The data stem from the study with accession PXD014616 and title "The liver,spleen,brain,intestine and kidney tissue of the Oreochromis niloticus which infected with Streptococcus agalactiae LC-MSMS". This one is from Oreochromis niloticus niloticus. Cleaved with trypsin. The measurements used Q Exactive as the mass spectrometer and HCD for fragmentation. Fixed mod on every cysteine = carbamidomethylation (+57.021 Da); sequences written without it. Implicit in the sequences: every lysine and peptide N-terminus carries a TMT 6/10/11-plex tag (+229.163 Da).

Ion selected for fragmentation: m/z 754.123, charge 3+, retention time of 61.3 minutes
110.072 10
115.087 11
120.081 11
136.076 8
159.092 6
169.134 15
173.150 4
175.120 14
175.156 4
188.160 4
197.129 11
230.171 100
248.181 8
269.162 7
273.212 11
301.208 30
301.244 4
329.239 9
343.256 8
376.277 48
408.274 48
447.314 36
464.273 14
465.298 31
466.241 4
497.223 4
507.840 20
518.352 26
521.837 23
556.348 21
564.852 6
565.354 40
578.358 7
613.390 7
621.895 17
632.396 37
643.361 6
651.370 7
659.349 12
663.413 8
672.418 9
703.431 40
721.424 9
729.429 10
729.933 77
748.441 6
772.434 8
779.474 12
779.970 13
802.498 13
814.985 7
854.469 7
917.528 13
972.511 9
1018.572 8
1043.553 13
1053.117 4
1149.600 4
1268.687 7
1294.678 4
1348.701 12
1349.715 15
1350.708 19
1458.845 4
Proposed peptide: KIDNISLTDVANAAK
Assignment confidence: 0.99
Calculated monoisotopic mass: 2259.3407 Da | Share of listed intensity explained: 63% | Protein match: Ubiquinol-cytochrome c reductase core protein 2b (UQCRC2, A0A669CFF7) | Neutral mass: 2259.347 Da | Order not shown by the fragments: K1-D3
Annotation: y1 376.277; y2 447.314; y3 518.352; y4 632.396; y5 703.431; y6 802.498; y7 917.528; y8 1018.572; b3++ 408.274; b4++ 465.298; b5++ 521.837; b6++ 565.354; b7++ 621.895; b8++ 672.418; b9++ 729.933; b10++ 779.474; b11++ 814.985; b6-H2O++ 556.348; b8-H2O++ 663.413; b9-NH3++ 721.424; p-NH3+++ 748.441; cleaved tag 230.171; b10++ isotope 779.970